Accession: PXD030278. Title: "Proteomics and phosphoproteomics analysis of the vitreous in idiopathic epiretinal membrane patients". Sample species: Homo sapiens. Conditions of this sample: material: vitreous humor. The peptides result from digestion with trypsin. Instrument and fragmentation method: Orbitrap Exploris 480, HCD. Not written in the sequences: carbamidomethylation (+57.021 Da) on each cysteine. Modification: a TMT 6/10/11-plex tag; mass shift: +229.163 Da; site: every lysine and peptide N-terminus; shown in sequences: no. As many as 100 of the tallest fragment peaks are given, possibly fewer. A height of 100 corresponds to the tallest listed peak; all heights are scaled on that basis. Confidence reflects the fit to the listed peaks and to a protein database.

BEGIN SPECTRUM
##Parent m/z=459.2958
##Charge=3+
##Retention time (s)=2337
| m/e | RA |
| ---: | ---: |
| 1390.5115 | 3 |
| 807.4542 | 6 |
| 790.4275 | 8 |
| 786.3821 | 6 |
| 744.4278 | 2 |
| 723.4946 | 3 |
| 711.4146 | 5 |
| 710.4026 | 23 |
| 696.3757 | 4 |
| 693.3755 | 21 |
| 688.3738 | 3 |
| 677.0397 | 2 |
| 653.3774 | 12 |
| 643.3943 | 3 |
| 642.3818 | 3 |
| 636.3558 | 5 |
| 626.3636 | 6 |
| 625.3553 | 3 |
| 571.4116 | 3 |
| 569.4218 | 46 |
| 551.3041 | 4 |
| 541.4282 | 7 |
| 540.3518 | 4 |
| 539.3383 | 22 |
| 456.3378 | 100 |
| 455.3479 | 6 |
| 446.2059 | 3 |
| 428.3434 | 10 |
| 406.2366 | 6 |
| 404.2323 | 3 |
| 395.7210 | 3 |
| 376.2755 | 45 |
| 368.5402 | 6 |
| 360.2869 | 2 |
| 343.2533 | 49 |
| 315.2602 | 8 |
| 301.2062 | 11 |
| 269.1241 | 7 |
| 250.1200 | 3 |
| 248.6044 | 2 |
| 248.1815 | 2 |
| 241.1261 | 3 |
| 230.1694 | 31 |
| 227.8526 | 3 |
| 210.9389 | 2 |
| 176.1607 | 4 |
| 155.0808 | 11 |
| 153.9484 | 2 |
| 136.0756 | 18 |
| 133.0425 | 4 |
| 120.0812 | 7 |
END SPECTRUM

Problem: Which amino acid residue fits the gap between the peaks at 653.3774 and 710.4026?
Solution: The gap amounts to 57.0252; the matching residue is glycine (G) at residue mass 57.0215.

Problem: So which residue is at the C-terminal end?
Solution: Residue: lysine (K).

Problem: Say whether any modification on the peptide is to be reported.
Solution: None.

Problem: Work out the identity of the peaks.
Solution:
* 376.28 = y1
* 539.34 = y2
* 653.38 = y3
* 710.40 = y4
* 807.45 = y5
* 404.23 = y5++
* 343.25 = b1
* 456.34 = b2
* 569.42 = b3
* 723.49 = b5
* 636.36 = y3-NH3
* 693.38 = y4-NH3
* 790.43 = y5-NH3
* 395.72 = y5-NH3++
* 315.26 = a1
* 428.34 = a2
* 541.43 = a3
* 155.08 = int PG
* 269.12 = int PGN
* 136.08 = imm Y
* 230.17 = intact tag

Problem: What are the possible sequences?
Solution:
1. LLIPGNYK (confidence 0.99)

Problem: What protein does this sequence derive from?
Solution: Carboxypeptidase E (CPE, P16870), residues 413 to 420.

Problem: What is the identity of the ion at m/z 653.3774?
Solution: Ion y3 is the peak at m/z 653.3774: the last 3 residues (NYK), charge 1+.

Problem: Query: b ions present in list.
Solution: b1, b2, b3 and b5.